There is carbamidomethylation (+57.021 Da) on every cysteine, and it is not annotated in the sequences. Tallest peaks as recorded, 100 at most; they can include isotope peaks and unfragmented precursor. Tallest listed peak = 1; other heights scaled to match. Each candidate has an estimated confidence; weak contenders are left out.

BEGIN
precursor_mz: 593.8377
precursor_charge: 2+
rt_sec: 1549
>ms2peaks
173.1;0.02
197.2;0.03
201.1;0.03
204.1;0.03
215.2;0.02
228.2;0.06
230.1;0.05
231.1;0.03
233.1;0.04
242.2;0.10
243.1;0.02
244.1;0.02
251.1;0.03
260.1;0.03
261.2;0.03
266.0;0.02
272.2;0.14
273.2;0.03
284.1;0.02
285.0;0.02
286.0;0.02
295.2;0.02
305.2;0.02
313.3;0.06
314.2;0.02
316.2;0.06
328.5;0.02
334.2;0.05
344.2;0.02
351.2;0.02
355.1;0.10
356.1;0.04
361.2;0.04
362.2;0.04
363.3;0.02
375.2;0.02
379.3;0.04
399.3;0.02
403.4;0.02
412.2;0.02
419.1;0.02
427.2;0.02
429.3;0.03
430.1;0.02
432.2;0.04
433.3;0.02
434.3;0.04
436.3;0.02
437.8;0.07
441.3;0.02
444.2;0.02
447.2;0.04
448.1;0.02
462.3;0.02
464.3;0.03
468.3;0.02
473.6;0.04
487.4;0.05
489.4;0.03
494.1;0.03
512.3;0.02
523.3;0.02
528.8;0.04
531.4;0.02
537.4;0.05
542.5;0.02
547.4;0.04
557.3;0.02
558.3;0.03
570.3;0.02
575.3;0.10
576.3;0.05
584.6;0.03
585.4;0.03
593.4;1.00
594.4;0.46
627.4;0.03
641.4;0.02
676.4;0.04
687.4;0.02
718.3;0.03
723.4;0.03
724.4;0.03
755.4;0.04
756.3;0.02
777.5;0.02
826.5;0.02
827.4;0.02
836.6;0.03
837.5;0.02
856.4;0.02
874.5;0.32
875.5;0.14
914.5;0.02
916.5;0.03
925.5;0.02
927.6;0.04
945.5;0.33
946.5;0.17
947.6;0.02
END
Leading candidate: LKAPTEIETGK 99%
Chemical formula: C52H91N13O18; Calculated monoisotopic mass: 1185.6605 Da; Precursor mass error: +0.3 ppm; Share of listed intensity explained: 27%; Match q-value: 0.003
Annotated peaks: 204.1 y2, 242.2 b2, 295.2 b3-H2O, 305.2 y3, 313.3 b3, 434.3 y4, 437.8 y8^2+, 473.6 y9^2+, 537.4 y10^2+, 547.4 y5, 676.4 y6, 856.4 y8-H2O, 874.5 y8, 875.5 y8 isotope, 945.5 y9, 946.5 y9 isotope

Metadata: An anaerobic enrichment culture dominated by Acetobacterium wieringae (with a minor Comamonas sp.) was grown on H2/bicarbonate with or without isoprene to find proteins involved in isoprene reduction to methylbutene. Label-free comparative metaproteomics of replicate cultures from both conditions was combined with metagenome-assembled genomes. Pooled cell aggregates bead-beaten, 30 kDa filter washed, FASP with DTT/iodoacetamide and trypsin; nanoLC C18 30 min gradient, Orbitrap Fusion Lumos positive ESI data-dependent acquisition, label-free. Experimental condition: organism: enrichment culture (Acetobacterium wieringae and Comamonas sp.); material: cells; medium: H2/bicarbonate minimal medium; treatment: isoprene; time: 10 days. The protease here was trypsin. Measured on Orbitrap Fusion Lumos (HCD). Fragment masses are of low resolution, good to about 0.5 m/z.